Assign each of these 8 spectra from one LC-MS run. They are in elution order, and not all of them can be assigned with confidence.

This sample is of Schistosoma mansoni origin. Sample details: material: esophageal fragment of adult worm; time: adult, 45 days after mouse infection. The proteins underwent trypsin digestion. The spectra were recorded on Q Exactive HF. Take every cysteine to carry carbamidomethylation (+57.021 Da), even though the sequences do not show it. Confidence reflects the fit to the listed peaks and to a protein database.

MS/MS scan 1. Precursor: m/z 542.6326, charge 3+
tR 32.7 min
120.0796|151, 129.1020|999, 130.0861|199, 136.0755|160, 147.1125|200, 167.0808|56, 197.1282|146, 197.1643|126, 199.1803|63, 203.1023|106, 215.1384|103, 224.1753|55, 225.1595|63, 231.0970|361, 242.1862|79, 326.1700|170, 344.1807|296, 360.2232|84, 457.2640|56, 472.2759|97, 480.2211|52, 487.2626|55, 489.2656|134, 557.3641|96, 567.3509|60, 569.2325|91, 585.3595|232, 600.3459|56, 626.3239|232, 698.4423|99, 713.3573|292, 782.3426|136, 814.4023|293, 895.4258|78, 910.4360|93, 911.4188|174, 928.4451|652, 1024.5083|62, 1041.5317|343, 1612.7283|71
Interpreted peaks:
m/z 147.11: y1 +K
m/z 360.22: y3 +NV
m/z 489.27: y4 +E
m/z 626.32: y5 +H
m/z 713.36: y6 +S
m/z 814.40: y7 +T
m/z 928.45: y8 +N
m/z 1041.53: y9 +I
m/z 242.19: b2 +KL
m/z 472.28: b4 +TE
m/z 585.36: b5 +I
m/z 698.44: b6 +I
m/z 129.10: y1-18
m/z 130.09: y1-17
m/z 910.44: y8-18
m/z 911.42: y8-17
m/z 1024.51: y9-17
m/z 224.18: b2-18
m/z 225.16: b2-17
m/z 567.35: b5-18
m/z 557.36: a5
m/z 197.13: internal LT-18
m/z 203.10: internal TE-28
m/z 215.14: internal LT
m/z 231.10: internal TE
m/z 326.17: internal LTE-18
m/z 344.18: internal LTE
m/z 457.26: internal LTEI
m/z 480.22: internal HENV
Putative peptide: KLTEIINTSHENVK
ID confidence: confident
Mods: none | Bonds covered: 10 of 13 | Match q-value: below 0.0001

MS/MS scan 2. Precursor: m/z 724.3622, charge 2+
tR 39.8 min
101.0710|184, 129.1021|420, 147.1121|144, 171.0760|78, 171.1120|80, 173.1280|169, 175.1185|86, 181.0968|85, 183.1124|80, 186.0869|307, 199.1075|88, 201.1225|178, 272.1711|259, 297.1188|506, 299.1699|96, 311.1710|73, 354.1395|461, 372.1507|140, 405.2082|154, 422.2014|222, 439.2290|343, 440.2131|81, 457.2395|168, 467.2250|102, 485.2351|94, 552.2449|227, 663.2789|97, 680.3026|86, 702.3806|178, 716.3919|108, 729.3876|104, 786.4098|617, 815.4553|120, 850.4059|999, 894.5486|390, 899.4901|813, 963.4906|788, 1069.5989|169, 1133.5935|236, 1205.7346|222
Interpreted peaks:
m/z 147.11: y1 +K
m/z 405.21: y4 +GSN
m/z 552.24: y5 +M(ox)
m/z 680.30: y6 +Q
m/z 850.41: y8 +GL
m/z 963.49: y9 +I
m/z 1133.59: y11 +GI
m/z 372.15: b4
m/z 485.24: b5 +I
m/z 129.10: y1-18
m/z 663.28: y6-17
m/z 729.39: y7-64
m/z 786.41: y8-64
m/z 899.49: y9-64
m/z 1069.60: y11-64
m/z 297.12: b3-18
m/z 354.14: b4-18
m/z 467.23: b5-18
m/z 457.24: a5
m/z 171.11: internal GI
m/z 186.09: internal GQ
m/z 299.17: internal QGI
m/z 101.07: immonium Q
Putative peptide: EGQGIIGLQM(ox)GSNK
ID confidence: confident
Mods: oxidation on M10 | Bonds covered: 8 of 13 | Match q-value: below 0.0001

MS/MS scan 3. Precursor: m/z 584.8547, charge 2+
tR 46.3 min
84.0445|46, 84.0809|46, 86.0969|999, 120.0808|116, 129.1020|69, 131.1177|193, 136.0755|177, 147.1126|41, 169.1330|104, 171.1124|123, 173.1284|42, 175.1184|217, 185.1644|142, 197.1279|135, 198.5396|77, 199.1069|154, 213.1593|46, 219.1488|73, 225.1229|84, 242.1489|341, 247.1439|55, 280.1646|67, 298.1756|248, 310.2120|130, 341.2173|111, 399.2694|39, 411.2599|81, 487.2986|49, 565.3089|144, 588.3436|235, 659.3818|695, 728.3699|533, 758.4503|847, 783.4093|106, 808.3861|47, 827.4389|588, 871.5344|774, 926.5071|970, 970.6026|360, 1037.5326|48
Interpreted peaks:
m/z 175.12: y1 +R
m/z 487.30: y5
m/z 588.34: y6 +T
m/z 659.38: y7 +A
m/z 758.45: y8 +V
m/z 871.53: y9 +L
m/z 970.60: y10 +V
m/z 199.11: b2 +TP
m/z 298.18: b3 +V
m/z 411.26: b4 +L
m/z 280.16: b3-18
m/z 171.11: a2
m/z 169.13: internal PV-28
m/z 185.16: internal VL-28
m/z 197.13: internal PV
m/z 213.16: internal VL
m/z 310.21: internal PVL
m/z 86.10: immonium L/I
Putative peptide: TPVLVATAVAAR
ID confidence: confident
Mods: none | Bonds covered: 7 of 11 | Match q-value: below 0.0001
Looks chimeric with: IQVVYYVQR [z=2] - b2 242.15, b3 341.22, y4 565.31, y5 728.37, y6 827.44, y7 926.51

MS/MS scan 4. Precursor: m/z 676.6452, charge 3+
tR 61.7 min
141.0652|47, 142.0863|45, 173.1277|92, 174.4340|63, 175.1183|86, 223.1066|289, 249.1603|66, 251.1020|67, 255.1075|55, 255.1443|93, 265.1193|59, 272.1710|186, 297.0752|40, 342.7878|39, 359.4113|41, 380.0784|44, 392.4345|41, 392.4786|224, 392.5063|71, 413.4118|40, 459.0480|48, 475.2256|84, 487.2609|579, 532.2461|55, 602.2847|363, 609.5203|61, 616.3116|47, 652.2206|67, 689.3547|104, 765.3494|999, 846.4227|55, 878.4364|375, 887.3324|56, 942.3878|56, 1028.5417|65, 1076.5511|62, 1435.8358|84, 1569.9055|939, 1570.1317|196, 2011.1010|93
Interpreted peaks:
m/z 175.12: y1 +R
m/z 272.17: y2 +P
m/z 487.26: y4 +TN
m/z 602.28: y5 +D
m/z 765.35: y6 +Y
m/z 878.44: y7 +L
m/z 652.22: b6
m/z 255.14: y2-17
Putative peptide: SGDNDYINASLLYDTNPR
ID confidence: probable
Mods: none | Bonds covered: 7 of 17 | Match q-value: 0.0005

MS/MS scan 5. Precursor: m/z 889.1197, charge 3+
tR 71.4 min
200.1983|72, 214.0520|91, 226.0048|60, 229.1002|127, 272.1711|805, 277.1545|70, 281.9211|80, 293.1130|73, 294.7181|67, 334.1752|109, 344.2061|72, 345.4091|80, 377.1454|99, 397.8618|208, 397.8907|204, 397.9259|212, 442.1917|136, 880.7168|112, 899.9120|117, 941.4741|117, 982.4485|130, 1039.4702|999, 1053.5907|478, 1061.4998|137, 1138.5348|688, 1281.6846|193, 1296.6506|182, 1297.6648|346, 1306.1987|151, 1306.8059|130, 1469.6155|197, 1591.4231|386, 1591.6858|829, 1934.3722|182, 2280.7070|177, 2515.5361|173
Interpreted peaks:
m/z 442.19: y7^2
m/z 982.45: y8 +V
m/z 1039.47: y9 +G
m/z 1138.53: y10 +V
m/z 899.91: y16^2
m/z 1053.59: b11
m/z 1281.68: b13 +PM
Putative peptide: KVIISAPSADAPMFVVGVNENSYEK
ID confidence: probable
Mods: none | Bonds covered: 7 of 24 | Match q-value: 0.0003

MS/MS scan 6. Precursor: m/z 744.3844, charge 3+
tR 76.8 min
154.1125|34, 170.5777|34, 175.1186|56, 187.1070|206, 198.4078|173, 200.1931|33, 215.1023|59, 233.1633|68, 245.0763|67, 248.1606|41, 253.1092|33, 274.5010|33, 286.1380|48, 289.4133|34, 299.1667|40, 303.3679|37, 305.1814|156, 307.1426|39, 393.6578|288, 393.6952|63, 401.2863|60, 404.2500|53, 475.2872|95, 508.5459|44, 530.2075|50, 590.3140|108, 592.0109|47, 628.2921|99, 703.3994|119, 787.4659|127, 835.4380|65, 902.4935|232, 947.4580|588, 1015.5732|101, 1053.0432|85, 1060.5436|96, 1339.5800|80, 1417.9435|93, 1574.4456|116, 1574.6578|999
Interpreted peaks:
m/z 248.16: y2 +TK
m/z 305.18: y3 +G
m/z 404.25: y4 +V
m/z 475.29: y5 +A
m/z 590.31: y6 +D
m/z 703.40: y7 +I
m/z 1060.54: y10 +IDE
m/z 628.29: b6
m/z 286.14: internal DAV
Putative peptide: LAEENAPSIVFIDEIDAVGTK
ID confidence: probable
Mods: none | Bonds covered: 8 of 20 | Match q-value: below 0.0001
Looks chimeric with: DVGDSLDSVEALIR [z=2] - y1 175.12, b2 215.10, y3 401.29, y7 787.47, y8 902.49, y9 1015.57

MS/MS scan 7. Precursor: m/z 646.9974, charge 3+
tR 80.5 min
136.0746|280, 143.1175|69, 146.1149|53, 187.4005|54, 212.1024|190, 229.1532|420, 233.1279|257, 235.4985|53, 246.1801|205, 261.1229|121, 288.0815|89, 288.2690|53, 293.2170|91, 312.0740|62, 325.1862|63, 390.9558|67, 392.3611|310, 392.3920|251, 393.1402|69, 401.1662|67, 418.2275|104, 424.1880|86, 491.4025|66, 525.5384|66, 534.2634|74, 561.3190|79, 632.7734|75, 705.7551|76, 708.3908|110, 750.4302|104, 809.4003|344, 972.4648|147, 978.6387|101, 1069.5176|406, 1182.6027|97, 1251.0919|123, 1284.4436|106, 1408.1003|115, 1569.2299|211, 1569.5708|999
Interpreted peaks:
m/z 246.18: y2 +VK
m/z 418.23: y4 +GD
m/z 809.40: y7 +YID
m/z 972.46: y8 +Y
m/z 1069.52: y9 +P
m/z 1182.60: y10 +L
m/z 229.15: y2-17
m/z 143.12: a2
m/z 288.08: internal DGD
m/z 325.19: internal PNL
m/z 401.17: internal IDGD
m/z 424.19: internal PYY
m/z 136.07: immonium Y
Putative peptide: LGLDFPNLPYYIDGDVK
ID confidence: probable
Mods: none | Bonds covered: 6 of 16 | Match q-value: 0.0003

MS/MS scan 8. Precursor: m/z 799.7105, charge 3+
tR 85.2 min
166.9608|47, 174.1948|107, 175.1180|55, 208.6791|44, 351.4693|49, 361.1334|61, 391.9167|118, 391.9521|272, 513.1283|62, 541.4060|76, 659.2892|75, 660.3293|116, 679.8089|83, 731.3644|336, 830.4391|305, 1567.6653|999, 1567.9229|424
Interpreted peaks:
m/z 175.12: y1 +R
m/z 660.33: y6
m/z 731.36: y7 +A
m/z 830.44: y8 +V
m/z 361.13: b4
Putative peptide: SASDMVLADDNFSTIVAAVEEGR
ID confidence: possible